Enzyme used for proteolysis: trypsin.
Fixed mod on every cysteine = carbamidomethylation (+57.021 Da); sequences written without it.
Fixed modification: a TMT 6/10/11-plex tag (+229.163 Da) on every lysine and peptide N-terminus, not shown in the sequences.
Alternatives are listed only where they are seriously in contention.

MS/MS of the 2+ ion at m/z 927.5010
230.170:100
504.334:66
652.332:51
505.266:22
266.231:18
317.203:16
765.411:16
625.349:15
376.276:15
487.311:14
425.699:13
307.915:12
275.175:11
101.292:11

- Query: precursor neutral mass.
  Take the m/z, subtract 1.00728, multiply what remains by 2, and you get 1852.987 Da.

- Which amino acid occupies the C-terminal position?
  Lysine (K)

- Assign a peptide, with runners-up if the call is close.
  SMGFIGHYLDQK
How sure: confident
Close rivals: none found

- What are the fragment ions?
  230.17 is tag ion; 504.33 is y2+; 652.33 is b4+; 505.27 is b3+; 317.20 is b1+; 765.41 is b5+; 376.28 is y1+; 487.31 is y2-NH3+

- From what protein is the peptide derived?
  ATP-citrate synthase (ACLY, P53396), residues 1066 to 1077.

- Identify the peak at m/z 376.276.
  m/z 376.276 is assigned as y1+, that is, the last residue (K), charge 1+.

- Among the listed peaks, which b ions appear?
  b1, b3, b4 and b5.

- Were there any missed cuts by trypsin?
  There are none.